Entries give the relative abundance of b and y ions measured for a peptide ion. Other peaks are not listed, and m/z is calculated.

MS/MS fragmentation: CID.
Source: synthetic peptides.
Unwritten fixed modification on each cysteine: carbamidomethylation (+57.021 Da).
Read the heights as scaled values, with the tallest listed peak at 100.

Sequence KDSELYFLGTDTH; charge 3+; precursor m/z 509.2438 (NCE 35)
156.0768 2 y1
257.1244 10 y2
265.6139 2 y5^2
322.1559 10 y6^2
368.6792 6 b6^2
372.1514 4 y3
395.6901 9 y7^2
442.2134 40 b7^2
460.2038 1 b4
473.1991 11 y4
477.2218 2 y8^2
498.7555 74 b8^2
527.2662 20 b9^2
530.2205 100 y5
573.2878 8 b5
577.7900 4 b10^2
635.3035 8 b11^2
643.3046 11 y6
685.8273 2 b12^2
699.3146 1 y12^2
736.3512 28 b6
790.3730 3 y7
883.4196 39 b7
996.5037 3 b8

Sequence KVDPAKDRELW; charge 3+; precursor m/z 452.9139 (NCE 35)
205.0972 11 y1
318.1812 4 y2
343.1976 66 b3
377.7083 4 b7^2
423.7271 15 y6^2
459.2456 4 y7^2
507.7720 100 y8^2
511.2875 6 b5
520.2802 4 b9^2
565.2855 40 y9^2
576.8222 51 b10^2
603.3250 8 y4
614.8196 89 y10^2
718.3519 17 y5
846.4468 8 y6

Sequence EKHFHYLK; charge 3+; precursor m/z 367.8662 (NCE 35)
354.1974 10 y5^2
422.7269 100 y6^2
423.2602 35 y3
478.2429 10 b7^2

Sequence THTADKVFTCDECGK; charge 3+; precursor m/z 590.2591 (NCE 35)
239.1139 19 b2
340.1616 2 b3
364.1649 3 y3
377.1981 2 b7^2
435.1600 1 y7^2
450.7323 2 b8^2
493.2075 6 y4
508.6942 4 y8^2
526.2256 2 b5
558.2285 3 y9^2
581.2715 3 b10^2
608.2344 3 y5
622.2759 4 y10^2
638.7850 3 b11^2
654.3206 3 b6
679.7894 4 y11^2
703.3063 1 b12^2
715.3079 24 y12^2
753.3890 1 b7
765.8318 100 y13^2
768.2651 8 y6
783.3216 1 b13^2
811.8323 4 b14^2
869.3128 9 y7
1016.3812 7 y8
1115.4496 2 y9

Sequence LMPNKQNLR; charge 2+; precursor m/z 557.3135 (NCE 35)
245.1318 2 b2
386.7249 1 y6^2
402.2459 1 y3
435.2512 100 y7^2
500.7715 5 y8^2
530.3045 5 y4
658.3995 2 y5
712.3810 2 b6
772.4424 1 y6
869.4952 19 y7

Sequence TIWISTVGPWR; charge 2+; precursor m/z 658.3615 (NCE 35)
215.1390 5 b2
401.2183 19 b3
401.7140 3 y7^2
458.2510 40 y3
514.3024 19 b4
515.2725 100 y4
551.2957 96 y9^2
601.3344 8 b5
614.3409 18 y5
702.3821 6 b6
715.3886 15 y6
801.4505 22 b7
802.4206 56 y7
858.4720 17 b8
915.5047 17 y8
1101.5840 34 y9